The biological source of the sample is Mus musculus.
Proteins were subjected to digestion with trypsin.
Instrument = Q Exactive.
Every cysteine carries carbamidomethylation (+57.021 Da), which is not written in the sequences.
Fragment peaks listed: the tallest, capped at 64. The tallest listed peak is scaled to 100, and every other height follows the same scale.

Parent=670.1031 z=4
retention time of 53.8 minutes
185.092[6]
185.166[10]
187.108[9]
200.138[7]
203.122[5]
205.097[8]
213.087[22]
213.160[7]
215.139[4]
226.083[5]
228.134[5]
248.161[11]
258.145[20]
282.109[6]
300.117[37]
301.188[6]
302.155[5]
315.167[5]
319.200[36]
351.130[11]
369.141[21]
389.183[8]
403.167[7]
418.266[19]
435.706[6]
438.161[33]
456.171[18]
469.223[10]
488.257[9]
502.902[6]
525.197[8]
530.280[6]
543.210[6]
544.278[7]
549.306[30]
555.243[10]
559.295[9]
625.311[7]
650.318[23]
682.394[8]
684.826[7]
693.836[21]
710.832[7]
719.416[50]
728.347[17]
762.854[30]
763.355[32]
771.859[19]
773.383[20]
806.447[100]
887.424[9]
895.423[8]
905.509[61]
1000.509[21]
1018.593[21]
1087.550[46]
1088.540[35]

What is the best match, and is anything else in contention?
#1 TGPM(ox)KEINLSPDSSSVIVSGLMVATK, probability 99%

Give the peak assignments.
ion	m/z
int SP	185.092
int VI-CO	185.166
int SV	187.108
int PD	213.087
int VI	213.160
a3	228.134
y2	248.161
int KE	258.145
int SPD-H2O	282.109
int SPD	300.117
y3-H2O	301.188
int GLM	302.155
int NLS	315.167
y3	319.200
int SGLM	389.183
b4	403.167
y4	418.266
b8-NH3++	435.706
b10++	544.278
y5	549.306
b12++	650.318
b13-H2O++	684.826
b13++	693.836
y7	719.416
b14-H2O++	728.347
b15-H2O++	771.859
b7	773.383
y8	806.447
b8	887.424
y9	905.509
b9	1000.509
y10	1018.593
b10	1087.550

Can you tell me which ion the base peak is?
For m/z 806.447, the assignment is y8: the last 8 residues (SGLMVATK), charge 1+.

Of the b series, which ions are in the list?
b4, b7, b8, b9, b10, b12 and b13.

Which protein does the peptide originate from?
Fibronectin (Fn1, P11276), residues 1852 to 1877.

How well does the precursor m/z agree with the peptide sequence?
The calculated m/z equals 670.1001; accordingly, the error equals +4.4 ppm.